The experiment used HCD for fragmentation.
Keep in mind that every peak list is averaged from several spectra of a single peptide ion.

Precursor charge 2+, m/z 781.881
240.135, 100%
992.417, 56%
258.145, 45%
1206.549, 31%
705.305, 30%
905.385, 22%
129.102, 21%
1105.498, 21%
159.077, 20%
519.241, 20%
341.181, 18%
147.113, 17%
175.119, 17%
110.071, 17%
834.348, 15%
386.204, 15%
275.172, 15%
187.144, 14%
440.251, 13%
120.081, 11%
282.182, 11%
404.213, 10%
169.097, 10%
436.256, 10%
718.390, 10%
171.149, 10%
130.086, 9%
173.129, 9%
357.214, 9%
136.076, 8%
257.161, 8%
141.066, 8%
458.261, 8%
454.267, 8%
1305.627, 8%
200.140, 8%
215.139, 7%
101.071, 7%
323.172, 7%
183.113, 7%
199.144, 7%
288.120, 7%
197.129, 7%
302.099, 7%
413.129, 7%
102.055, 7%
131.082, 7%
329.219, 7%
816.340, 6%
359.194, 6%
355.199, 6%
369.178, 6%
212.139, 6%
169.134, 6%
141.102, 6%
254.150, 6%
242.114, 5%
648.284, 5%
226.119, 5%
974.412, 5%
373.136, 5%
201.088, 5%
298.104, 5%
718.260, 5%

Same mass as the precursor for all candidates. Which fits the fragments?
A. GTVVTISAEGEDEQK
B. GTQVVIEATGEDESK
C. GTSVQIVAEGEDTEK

Option: A; peptide: GTVVTISAEGEDEQK.

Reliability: confident
Matched peaks:
Imm-Q: 101.07
Imm-E: 102.06
y1-H2O: 129.10
y1-NH3: 130.09
a2: 131.08
b2-H2O: 141.07
y1: 147.11
b2: 159.08
int VV-CO: 171.15
int TI-CO: 187.14
int TI-H2O: 197.13
int VV: 199.14
int AE: 201.09
int TI: 215.14
b3-H2O: 240.14
y2-H2O: 257.16
b3: 258.15
y2: 275.17
int SAE: 288.12
int GED: 302.10
a4: 329.22
b4: 357.21
int DEQ: 373.14
y3-H2O: 386.20
y3: 404.21
b5-H2O: 440.25
b5: 458.26
y4: 519.24
y5: 648.28
y6: 705.31
y7-H2O: 816.34
y7: 834.35
y8: 905.39
y9-H2O: 974.41
y9: 992.42
y10: 1105.50
y11: 1206.55
y12: 1305.63